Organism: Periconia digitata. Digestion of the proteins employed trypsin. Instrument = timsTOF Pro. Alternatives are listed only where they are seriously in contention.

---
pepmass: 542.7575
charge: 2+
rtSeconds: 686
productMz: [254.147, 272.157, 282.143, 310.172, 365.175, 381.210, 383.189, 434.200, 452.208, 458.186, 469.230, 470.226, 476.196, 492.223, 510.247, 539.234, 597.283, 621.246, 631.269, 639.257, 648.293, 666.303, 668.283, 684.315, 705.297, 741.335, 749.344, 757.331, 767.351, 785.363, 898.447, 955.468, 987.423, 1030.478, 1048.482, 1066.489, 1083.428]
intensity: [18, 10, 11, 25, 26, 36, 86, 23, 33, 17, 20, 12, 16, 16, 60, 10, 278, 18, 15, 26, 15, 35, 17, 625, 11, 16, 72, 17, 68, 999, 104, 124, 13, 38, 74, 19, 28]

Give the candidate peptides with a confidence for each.
EGITSSEAYK
Probability correct: 0.99
Alternatives: none

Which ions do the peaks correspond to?
272.157 a3 | 282.143 b3-H2O | 310.172 y2 | 381.210 y3 | 383.189 b4-H2O | 469.230 y9-H2O²⁺ | 470.226 b5-H2O | 510.247 y4 | 597.283 y5 | 666.303 y6-H2O | 684.315 y6 | 757.331 b8-H2O | 767.351 y7-H2O | 785.363 y7 | 898.447 y8 | 955.468 y9

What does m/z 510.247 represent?
m/z 510.247 is y4: the last 4 residues (EAYK), charge 1+.

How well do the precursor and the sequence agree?
m/z (calc) = 542.7615; error = -7.3 ppm.

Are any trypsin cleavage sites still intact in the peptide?
Missed sites: 0.